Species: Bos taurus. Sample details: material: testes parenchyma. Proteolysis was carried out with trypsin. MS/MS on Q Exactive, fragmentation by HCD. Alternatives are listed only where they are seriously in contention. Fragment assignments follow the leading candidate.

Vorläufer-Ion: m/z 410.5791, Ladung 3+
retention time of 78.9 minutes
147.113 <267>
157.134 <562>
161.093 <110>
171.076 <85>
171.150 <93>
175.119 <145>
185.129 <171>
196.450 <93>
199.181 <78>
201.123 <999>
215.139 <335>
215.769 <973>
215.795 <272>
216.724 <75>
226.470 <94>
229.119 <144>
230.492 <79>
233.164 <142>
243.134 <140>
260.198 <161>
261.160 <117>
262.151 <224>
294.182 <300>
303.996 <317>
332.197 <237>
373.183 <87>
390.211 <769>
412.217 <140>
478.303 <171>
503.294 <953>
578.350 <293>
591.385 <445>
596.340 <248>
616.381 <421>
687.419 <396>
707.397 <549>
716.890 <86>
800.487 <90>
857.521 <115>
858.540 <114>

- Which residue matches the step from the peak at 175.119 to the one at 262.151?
  Gap of 87.032 observed, consistent with residue mass 87.032 for serine (S).

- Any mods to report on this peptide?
  No, none.

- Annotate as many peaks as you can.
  {"157.134": "a2", "175.119": "y1", "185.129": "b2", "262.151": "y2", "373.183": "y3-NH3", "390.211": "y3", "412.217": "b5-H2O", "503.294": "y4", "596.340": "b7-H2O", "616.381": "y5", "687.419": "y6", "857.521": "y8"}

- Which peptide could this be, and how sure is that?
  ALTSGLALLQSR [0.99]

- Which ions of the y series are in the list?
  y1, y2, y3, y4, y5, y6 and y8.